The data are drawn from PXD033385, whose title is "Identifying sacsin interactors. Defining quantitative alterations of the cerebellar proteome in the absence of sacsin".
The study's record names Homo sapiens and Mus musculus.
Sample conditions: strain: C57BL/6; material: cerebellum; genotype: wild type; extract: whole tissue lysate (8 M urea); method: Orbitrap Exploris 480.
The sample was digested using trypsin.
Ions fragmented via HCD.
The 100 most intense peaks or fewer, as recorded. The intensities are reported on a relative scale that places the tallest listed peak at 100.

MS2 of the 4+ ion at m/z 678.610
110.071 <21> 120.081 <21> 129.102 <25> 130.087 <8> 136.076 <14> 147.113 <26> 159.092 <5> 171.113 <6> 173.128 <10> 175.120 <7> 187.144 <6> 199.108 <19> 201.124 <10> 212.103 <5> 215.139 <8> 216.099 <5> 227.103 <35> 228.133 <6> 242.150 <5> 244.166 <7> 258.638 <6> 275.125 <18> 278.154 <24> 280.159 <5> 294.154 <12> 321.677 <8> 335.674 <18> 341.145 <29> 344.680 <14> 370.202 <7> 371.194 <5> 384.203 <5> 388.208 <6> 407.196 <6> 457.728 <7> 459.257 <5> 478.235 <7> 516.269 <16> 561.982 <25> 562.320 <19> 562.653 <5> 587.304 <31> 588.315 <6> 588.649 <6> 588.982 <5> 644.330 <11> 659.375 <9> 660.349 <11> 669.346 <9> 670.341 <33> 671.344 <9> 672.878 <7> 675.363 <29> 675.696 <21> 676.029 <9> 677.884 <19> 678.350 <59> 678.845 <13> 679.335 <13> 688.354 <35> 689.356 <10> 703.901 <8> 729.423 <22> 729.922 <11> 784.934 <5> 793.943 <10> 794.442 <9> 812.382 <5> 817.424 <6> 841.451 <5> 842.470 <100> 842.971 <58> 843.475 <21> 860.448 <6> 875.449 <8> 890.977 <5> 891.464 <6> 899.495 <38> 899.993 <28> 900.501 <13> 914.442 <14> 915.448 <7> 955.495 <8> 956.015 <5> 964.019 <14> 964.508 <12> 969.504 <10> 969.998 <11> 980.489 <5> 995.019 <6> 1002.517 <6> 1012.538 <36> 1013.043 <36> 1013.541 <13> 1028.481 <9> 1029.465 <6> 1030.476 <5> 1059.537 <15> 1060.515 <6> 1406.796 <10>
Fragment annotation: 147.113 y1; 278.154 y2; 407.196 y3; 478.235 y4; 672.878 y11^2; 729.423 y12^2; 793.943 y13^2; 842.470 y14^2; 561.982 y14^3; 899.495 y15^2; 964.019 y16^2; 1012.538 y17^2; 675.363 y17^3; 275.125 b2; 388.208 b3; 516.269 b5; 258.638 b5^2; 587.304 b6; 294.154 b6^2; 688.354 b7; 344.680 b7^2; 914.442 b9; 457.728 b9^2; 1028.481 b10; 129.102 y1-H2O; 130.087 y1-NH3; 784.934 y13-H2O^2; 890.977 y15-NH3^2; 955.495 y16-NH3^2; 370.202 b3-H2O; 670.341 b7-H2O; 335.674 b7-H2O^2; 384.203 b8-H2O^2; 171.113 LG internal; 199.108 TP internal; 212.103 NP internal; 227.103 PE internal; 242.150 LGA internal; 341.145 PEN internal; 110.071 imm H; 562.320 y14^3 iso1; 562.653 y14^3 iso2; 671.344 b7-H2O iso1; 675.696 y17^3 iso1; 676.029 y17^3 iso2; 689.356 b7 iso1; 729.922 y12^2 iso1; 794.442 y13^2 iso1; 842.971 y14^2 iso1; 843.475 y14^2 iso2; 899.993 y15^2 iso1; 900.501 y15^2 iso2; 915.448 b9 iso1; 1013.043 y17^2 iso1; 1013.541 y17^2 iso2
Assignment: HHLGAATPENPEIELLRLELAEMK
Reliability: 99%
PTMs: none | Formula: C119H195N33O37S | Cleavages seen: 15 of 23 | Residues whose order the peaks leave open: G4-A5, E14-L20